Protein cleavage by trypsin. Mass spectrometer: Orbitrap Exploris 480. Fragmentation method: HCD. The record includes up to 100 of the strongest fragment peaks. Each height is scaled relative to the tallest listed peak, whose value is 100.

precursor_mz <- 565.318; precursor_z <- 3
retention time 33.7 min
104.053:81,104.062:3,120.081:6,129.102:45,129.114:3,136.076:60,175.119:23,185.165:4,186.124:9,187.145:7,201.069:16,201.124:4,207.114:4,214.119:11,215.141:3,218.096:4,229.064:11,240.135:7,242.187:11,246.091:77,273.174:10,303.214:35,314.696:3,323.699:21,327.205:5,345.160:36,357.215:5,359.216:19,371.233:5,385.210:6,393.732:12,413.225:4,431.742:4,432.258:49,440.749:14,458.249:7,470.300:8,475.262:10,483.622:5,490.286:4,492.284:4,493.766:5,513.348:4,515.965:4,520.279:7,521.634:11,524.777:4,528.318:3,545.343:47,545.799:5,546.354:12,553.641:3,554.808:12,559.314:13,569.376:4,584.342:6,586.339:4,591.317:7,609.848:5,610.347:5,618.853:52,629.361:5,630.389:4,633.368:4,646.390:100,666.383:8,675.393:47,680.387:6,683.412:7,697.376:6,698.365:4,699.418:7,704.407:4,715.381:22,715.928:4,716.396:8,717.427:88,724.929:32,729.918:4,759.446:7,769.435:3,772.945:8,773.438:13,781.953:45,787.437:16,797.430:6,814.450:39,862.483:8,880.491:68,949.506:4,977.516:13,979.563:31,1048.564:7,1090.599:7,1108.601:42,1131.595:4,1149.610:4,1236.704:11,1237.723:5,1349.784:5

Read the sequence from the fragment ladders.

For the precursor at m/z 565.318 in charge state 3+, the neutral mass is 1692.932 Da.

y ions, from the C-terminus, starting at water plus a proton (19.018):
y1 175.119: +156.101 = R
y2 303.214: +128.095 = K
y3 432.258: +129.044 = E
y4 545.343: +113.085 = L/I
y5 646.390: +101.047 = T
y6 717.427: +71.037 = A
y7 880.491: +163.064 = Y
y8 979.563: +99.072 = V
y9 1108.601: +129.038 = E
y10 1236.704: +128.103 = K
y11 1349.784: +113.080 = L/I
From the final y ion to the whole peptide (MH+): 344.16 = a gap that this step does not resolve

The b-ion series, read from the N-terminus, with a start of 1.007 (one proton):
b2 246.091: +245.084 = possibly M + N
b3 345.160: +99.069 = V
b4 458.249: +113.089 = L/I
b5 586.339: +128.090 = K
b6 715.381: +129.042 = E
b7 814.450: +99.069 = V
b8 977.516: +163.066 = Y
b10 1149.610: +172.094 = possibly A + T

Putting the steps together: <245.084>VLKEVYATLEKR. This is not a full sequence. Any L could be I.

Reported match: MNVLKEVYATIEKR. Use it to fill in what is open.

245.084: MN, 245.083 by calculation
Calculated mass 1692.923 Da; observed 1692.932 Da.

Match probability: 0.99
Fragment assignments: 175.119 y1+ | 303.214 y2+ | 432.258 y3+ | 545.343 y4+ | 273.174 y4++ | 646.390 y5+ | 323.699 y5++ | 717.427 y6+ | 359.216 y6++ | 880.491 y7+ | 440.749 y7++ | 979.563 y8+ | 490.286 y8++ | 1108.601 y9+ | 554.808 y9++ | 1236.704 y10+ | 618.853 y10++ | 1349.784 y11+ | 675.393 y11++ | 724.929 y12++ | 483.622 y12+++ | 781.953 y13++ | 521.634 y13+++ | 246.091 b2+ | 345.160 b3+ | 458.249 b4+ | 586.339 b5+ | 715.381 b6+ | 814.450 b7+ | 977.516 b8+ | 524.777 b9++ | 1149.610 b10+ | 528.318 y4-NH3+ | 629.361 y5-NH3+ | 314.696 y5-H2O++ | 699.418 y6-H2O+ | 862.483 y7-H2O+ | 431.742 y7-H2O++ | 1090.599 y9-H2O+ | 545.799 y9-H2O++ | 609.848 y10-H2O++ | 666.383 y11-H2O++ | 715.928 y12-H2O++ | 772.945 y13-H2O++ | 773.438 y13-NH3++ | 229.064 b2-NH3+ | 697.376 b6-H2O+ | 797.430 b7-NH3+ | 1131.595 b10-H2O+ | 218.096 a2+ | 559.314 precursor-H2O+++ | 186.124 internal NV-CO | 187.145 internal TI-CO | 214.119 internal NV | 215.141 internal TI | 242.187 internal LK | 327.205 internal NVL | 357.215 internal KEV | 371.233 internal LKE | 470.300 internal VLKE | 520.279 internal KEVY | 104.053 imm. M | 129.114 imm. R | 136.076 imm. Y | 610.347 y10-H2O++ M+1